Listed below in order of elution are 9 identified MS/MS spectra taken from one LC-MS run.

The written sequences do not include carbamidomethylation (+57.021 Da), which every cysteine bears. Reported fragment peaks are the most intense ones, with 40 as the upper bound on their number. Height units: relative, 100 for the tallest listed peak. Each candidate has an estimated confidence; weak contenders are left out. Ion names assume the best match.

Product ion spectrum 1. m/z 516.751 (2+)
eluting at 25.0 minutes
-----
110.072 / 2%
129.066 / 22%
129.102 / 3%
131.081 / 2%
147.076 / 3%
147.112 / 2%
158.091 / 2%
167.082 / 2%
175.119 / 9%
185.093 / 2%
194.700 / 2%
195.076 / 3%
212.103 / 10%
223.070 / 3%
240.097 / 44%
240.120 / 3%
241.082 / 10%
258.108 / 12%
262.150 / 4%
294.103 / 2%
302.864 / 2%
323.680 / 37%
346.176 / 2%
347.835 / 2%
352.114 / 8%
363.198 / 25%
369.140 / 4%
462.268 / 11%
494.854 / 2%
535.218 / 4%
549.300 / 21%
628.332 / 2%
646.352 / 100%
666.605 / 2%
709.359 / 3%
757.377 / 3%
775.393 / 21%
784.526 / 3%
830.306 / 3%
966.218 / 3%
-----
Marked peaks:
- 175.119: y1 +R
- 262.150: y2 +S
- 363.198: y3 +T
- 462.268: y4 +V
- 549.300: y5 +S
- 646.352: y6 +P
- 323.680: y6++
- 775.393: y7 +Q(deam)
- 258.108: b2 +EQ
- 158.091: y1-NH3
- 346.176: y3-NH3
- 757.377: y7-H2O
- 240.097: b2-H2O
- 241.082: b2-NH3
- 369.140: b3-H2O
- 167.082: int PS-H2O
- 185.093: int PS
Ranking:
1. EQQ(deam)PSVTSR | firm, 99%
Intensity explained: 78%

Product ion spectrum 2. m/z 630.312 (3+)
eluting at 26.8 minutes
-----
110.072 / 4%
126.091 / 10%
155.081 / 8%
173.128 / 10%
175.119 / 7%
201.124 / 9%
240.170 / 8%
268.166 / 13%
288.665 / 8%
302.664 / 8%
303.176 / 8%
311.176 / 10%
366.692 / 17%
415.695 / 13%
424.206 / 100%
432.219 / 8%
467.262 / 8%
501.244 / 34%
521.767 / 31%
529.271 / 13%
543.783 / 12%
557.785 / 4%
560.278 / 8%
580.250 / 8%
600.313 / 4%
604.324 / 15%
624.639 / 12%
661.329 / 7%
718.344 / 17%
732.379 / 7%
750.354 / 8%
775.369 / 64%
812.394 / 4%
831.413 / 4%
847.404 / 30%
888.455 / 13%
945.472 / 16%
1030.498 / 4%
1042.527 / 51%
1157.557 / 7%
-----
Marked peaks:
- 175.119: y1 +R
- 303.176: y3 +GA
- 432.219: y4 +E
- 560.278: y5 +Q
- 661.329: y6 +T
- 718.344: y7 +G
- 775.369: y8 +G
- 888.455: y9 +L
- 945.472: y10 +G
- 1042.527: y11 +P
- 521.767: y11++
- 1157.557: y12 +D
- 268.166: b2 +(ac)-PK
- 467.262: b4 +AQ
- 604.324: b5 +H
- 302.664: b5++
- 732.379: b6 +Q
- 366.692: b6++
- 847.404: b7 +D
- 424.206: b7++
- 501.244: b9++ +PG
- 557.785: b10++ +L
- 415.695: b7-NH3++
- 240.170: a2
- 624.639: p-NH3+++
- 155.081: int PG
- 110.072: H immonium
Ranking:
1. (ac)-PKAQHQDPGLGGTQEGAR | firm, 99%
Intensity explained: 83%

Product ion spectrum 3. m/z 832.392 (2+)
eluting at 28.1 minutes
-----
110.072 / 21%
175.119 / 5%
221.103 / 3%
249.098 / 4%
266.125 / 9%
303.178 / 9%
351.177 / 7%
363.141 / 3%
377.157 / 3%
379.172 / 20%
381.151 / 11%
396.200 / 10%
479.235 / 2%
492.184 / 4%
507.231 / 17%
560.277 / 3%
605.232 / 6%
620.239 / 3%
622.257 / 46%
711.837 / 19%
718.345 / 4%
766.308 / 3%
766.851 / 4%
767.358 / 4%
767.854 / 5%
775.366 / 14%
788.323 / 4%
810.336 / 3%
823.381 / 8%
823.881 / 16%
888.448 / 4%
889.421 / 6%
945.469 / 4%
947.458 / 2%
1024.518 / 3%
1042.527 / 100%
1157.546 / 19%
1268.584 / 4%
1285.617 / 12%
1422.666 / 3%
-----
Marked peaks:
- 175.119: y1 +R
- 303.178: y3 +GA
- 560.277: y5 +QE
- 718.345: y7 +GT
- 775.366: y8 +G
- 888.448: y9 +L
- 945.469: y10 +G
- 1042.527: y11 +P
- 1157.546: y12 +D
- 1285.617: y13 +Q
- 1422.666: y14 +H
- 711.837: y14++
- 379.172: b3 +(ac)-AQH
- 507.231: b4 +Q
- 622.257: b5 +D
- 889.421: b8 +PGL
- 1024.518: y11-H2O
- 1268.584: y13-NH3
- 766.851: y15-H2O++
- 767.358: y15-NH3++
- 605.232: b5-NH3
- 351.177: a3
- 479.235: a4
- 823.381: p-H2O++
- 823.881: p-NH3++
- 266.125: int QH
- 381.151: int HQD
- 110.072: H immonium
- 767.854: y15-NH3++ isotope
Ranking:
1. (ac)-AQHQDPGLGGTQEGAR | firm, 99%
Intensity explained: 91%

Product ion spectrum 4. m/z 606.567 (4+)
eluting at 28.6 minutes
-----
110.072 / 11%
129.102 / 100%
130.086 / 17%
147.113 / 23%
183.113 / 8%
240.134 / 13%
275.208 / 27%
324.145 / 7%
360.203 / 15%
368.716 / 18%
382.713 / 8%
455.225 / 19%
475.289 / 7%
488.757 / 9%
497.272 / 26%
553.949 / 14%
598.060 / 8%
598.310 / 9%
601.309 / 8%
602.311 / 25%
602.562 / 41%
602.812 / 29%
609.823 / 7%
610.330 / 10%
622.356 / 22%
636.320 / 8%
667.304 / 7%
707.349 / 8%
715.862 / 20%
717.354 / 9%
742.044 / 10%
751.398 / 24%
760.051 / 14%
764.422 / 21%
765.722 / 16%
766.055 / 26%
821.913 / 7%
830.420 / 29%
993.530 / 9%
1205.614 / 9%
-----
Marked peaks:
- 147.113: y1 +K
- 275.208: y2 +K
- 475.289: y4 +AE
- 622.356: y5 +F
- 751.398: y6 +E
- 993.530: y8 +NK
- 497.272: y8++
- 1205.614: y10 +PD
- 830.420: y14++
- 553.949: y14+++
- 742.044: y18+++
- 765.722: y19+++ +A
- 764.422: b6
- 382.713: b6++
- 488.757: b8++ +PD
- 609.823: b10++ +KN
- 715.862: b12++ +PD
- 601.309: b15+++ +NKE
- 129.102: y1-H2O
- 130.086: y1-NH3
- 821.913: y14-NH3++
- 183.113: b2-NH3
- 610.330: b5-NH3
- 707.349: b12-NH3++
- 602.311: p-NH3++++
- 324.145: int WH
- 455.225: int PDKN
- 667.304: int PDKNPD
- 110.072: H immonium
- 602.562: p-NH3++++ isotope
- 602.812: p-NH3++++ 2nd isotope
- 766.055: y19+++ isotope
Ranking:
1. KALQWHPDKNPDNKEFAEKK | firm, 99%
Intensity explained: 87%

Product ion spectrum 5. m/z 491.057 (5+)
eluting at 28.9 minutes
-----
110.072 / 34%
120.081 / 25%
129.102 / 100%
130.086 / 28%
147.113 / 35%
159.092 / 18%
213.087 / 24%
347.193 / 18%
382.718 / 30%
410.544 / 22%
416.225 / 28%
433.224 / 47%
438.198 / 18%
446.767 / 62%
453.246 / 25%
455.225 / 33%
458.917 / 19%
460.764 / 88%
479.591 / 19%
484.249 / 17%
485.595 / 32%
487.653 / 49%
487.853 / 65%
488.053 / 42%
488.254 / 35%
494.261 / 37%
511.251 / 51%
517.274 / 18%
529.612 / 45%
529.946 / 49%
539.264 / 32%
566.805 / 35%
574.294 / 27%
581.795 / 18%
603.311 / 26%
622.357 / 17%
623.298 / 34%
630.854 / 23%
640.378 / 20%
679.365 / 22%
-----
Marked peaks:
- 147.113: y1 +K
- 347.193: y3 +AE
- 494.261: y4 +F
- 623.298: y5 +E
- 433.224: y7++ +NK
- 539.264: y9++ +PD
- 511.251: y13+++
- 460.764: b7++
- 566.805: b9++ +PD
- 630.854: b10++ +K
- 458.917: b11+++ +N
- 529.612: b13+++ +PD
- 129.102: y1-H2O
- 130.086: y1-NH3
- 679.365: b11-NH3++
- 487.653: p-NH3^5
- 213.087: int PD
- 455.225: int PDKN
- 110.072: H immonium
- 120.081: F immonium
- 159.092: W immonium
- 487.853: p-NH3^5 isotope
- 488.053: p-NH3^5 2nd isotope
- 488.254: p-NH3^5 3rd isotope
- 529.946: b13+++ isotope
Ranking:
1. RKALQWHPDKNPDNKEFAEK | good, 90%
Intensity explained: 72%

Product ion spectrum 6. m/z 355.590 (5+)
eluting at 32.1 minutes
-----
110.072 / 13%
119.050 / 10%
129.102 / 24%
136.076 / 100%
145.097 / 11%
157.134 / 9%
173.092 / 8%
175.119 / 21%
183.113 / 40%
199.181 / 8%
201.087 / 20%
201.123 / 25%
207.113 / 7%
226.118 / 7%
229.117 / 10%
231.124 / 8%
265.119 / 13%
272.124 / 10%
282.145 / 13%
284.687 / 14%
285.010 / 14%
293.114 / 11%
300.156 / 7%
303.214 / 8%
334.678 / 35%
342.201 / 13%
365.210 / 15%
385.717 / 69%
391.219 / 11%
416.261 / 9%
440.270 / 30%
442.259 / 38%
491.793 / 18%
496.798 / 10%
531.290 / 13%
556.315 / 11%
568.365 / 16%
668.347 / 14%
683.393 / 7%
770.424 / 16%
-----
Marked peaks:
- 175.119: y1 +R
- 303.214: y2 +K
- 440.270: y3 +H
- 568.365: y4 +K
- 284.687: y4++
- 683.393: y5 +D
- 342.201: y5++
- 770.424: y6 +S
- 385.717: y6++
- 442.259: y7++ +L
- 491.793: y8++ +V
- 556.315: y9++ +E
- 229.117: b2 +EV
- 300.156: b3 +A
- 282.145: b3-H2O
- 201.123: a2
- 173.092: int AE-CO
- 201.087: int AE
- 265.119: int YE-CO
- 272.124: int AEA
- 293.114: int YE
- 110.072: H immonium
- 136.076: Y immonium
Ranking:
1. EVAEAYEVLSDKHKR | firm, 99%
Intensity explained: 67%

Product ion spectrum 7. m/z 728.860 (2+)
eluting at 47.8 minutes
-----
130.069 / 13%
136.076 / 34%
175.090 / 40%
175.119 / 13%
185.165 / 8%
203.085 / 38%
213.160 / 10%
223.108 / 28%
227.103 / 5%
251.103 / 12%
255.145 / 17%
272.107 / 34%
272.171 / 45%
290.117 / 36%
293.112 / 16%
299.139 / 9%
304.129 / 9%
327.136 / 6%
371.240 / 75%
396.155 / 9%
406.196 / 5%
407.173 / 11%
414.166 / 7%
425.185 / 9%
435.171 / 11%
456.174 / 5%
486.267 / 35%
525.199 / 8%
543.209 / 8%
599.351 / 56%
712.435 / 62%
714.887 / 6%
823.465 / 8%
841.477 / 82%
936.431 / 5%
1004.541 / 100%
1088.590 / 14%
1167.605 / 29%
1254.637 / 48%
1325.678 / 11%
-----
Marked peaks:
- 175.119: y1 +R
- 272.171: y2 +P
- 371.240: y3 +V
- 486.267: y4 +D
- 599.351: y5 +L
- 712.435: y6 +I
- 841.477: y7 +E
- 1004.541: y8 +Y
- 1167.605: y9 +Y
- 1254.637: y10 +S
- 1325.678: y11 +A
- 203.085: b2 +MA
- 290.117: b3 +S
- 255.145: y2-NH3
- 823.465: y7-H2O
- 272.107: b3-H2O
- 435.171: b4-H2O
- 175.090: a2
- 223.108: int SY-CO
- 251.103: int SY
- 293.112: int YE
- 299.139: int YY-CO
- 327.136: int YY
- 396.155: int SYY-H2O
- 406.196: int YEI
- 414.166: int SYY
- 456.174: int YYE
- 543.209: int SYYE
- 136.076: Y immonium
Ranking:
1. MASYYEILDVPR | firm, 99%
Intensity explained: 90%

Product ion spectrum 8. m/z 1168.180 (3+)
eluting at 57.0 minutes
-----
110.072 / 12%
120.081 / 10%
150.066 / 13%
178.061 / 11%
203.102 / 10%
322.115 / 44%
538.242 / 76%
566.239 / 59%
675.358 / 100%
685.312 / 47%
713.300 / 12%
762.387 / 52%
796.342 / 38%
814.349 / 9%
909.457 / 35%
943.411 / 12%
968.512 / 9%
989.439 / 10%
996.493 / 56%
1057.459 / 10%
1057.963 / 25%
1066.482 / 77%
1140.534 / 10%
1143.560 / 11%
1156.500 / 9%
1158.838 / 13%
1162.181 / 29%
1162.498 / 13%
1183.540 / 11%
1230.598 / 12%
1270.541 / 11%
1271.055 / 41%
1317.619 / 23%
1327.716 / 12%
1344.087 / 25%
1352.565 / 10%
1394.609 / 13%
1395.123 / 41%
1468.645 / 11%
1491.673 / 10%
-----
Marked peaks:
- 675.358: y7
- 762.387: y8 +S
- 909.457: y9 +F
- 996.493: y10 +S
- 1143.560: y11 +F
- 1230.598: y12 +S
- 1317.619: y13 +S
- 1491.673: y15 +SS
- 989.439: y19++
- 1066.482: y21++ +PG
- 1183.540: y23++ +SF
- 1270.541: y25++ +SS
- 1344.087: y26++ +F
- 1394.609: y27++ +T
- 1468.645: b13
- 1057.459: y21-H2O++
- 1057.963: y21-NH3++
- 1162.181: p-H2O+++
- 1162.498: p-NH3+++
- 110.072: H immonium
- 120.081: F immonium
Ranking:
1. (ac)-HSGPFFTFSSSFPGHSDFSSSSFSFSPGAGAFR | good, 90%
Intensity explained: 54%

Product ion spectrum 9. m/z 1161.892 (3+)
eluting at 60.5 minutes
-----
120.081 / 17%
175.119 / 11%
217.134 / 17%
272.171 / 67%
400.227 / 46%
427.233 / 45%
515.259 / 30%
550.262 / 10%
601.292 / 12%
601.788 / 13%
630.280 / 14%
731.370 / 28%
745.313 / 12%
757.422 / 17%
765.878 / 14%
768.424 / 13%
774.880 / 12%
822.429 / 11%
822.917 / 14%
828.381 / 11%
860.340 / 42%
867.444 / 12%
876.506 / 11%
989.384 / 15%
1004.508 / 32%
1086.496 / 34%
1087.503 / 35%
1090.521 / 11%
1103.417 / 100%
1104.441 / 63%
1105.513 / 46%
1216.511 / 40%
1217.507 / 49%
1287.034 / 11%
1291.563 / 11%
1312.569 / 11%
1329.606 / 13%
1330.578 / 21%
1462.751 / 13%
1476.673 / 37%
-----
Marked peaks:
- 175.119: y1 +R
- 272.171: y2 +P
- 400.227: y3 +Q
- 515.259: y4 +D
- 630.280: y5 +D
- 745.313: y6 +D
- 860.340: y7 +D
- 989.384: y8 +E
- 1103.417: y9 +N
- 1216.511: y10 +L
- 1329.606: y11 +L
- 1476.673: y12 +F
- 1312.569: y11-NH3
- 1086.496: b11-H2O
- 120.081: F immonium
- 1087.503: b11-H2O isotope
- 1217.507: y10 isotope
Ranking:
1. APVTFDESGSLPFLSLAQFFLLNEDDDDQPR | good, 90%
Intensity explained: 56%

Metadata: Biological source: Homo sapiens. The proteins had been digested by trypsin. The peptide ions were fragmented by HCD.